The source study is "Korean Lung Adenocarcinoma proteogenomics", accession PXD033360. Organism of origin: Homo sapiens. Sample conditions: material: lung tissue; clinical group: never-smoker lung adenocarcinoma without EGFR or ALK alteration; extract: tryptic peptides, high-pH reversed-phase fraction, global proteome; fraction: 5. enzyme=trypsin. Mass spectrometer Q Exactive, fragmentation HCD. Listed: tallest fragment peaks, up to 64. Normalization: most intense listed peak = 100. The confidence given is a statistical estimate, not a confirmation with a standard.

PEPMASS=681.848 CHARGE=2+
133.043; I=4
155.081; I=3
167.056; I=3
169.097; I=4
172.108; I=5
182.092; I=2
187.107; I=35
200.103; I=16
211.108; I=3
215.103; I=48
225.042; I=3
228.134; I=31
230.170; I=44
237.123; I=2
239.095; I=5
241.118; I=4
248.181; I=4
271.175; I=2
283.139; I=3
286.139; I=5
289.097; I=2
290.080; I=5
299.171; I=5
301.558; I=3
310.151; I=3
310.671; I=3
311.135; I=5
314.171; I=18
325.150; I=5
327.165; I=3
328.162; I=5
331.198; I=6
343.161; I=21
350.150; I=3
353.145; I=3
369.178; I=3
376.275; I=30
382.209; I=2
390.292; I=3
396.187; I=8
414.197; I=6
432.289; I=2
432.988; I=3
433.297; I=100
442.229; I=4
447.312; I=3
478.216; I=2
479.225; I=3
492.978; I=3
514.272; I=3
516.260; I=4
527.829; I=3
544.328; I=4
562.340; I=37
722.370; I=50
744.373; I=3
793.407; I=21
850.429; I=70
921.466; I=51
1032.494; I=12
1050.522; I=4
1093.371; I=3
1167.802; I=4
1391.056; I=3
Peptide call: VDVQAGAC[Carbamidomethyl]EGK[TMT6plex]
Est. probability: 99%
Other possibilities: -
Mods: carbamidomethylation on C8 and a TMT 6/10/11-plex tag on K11; Molecular formula: C53[13C]4H96N15[15N]O20S; Explained intensity: 83%; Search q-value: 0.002; Precursor neutral mass: 1361.681 Da; Order not fixed by the main ion series: V1-D2
Peak assignments: [(133.043, "immonium C(cam)"), (172.108, "int(QA-CO)"), (187.107, "a2+"), (200.103, "int(QA)"), (215.103, "b2+"), (228.134, "int(VQ)"), (230.170, "cleaved tag"), (289.097, "int(GAC[Carbamidomethyl])"), (290.080, "int(C[Carbamidomethyl]E)"), (299.171, "int(VQA)"), (314.171, "b3+"), (328.162, "int(QAGA)"), (343.161, "int(DVQ)"), (376.275, "y1+"), (414.197, "int(DVQA)"), (433.297, "y2+"), (442.229, "b4+"), (516.260, "y8-H2O++"), (544.328, "y3-H2O+"), (562.340, "y3+"), (722.370, "y4+"), (793.407, "y5+"), (850.429, "y6+"), (921.466, "y7+"), (1032.494, "y8-NH3+")]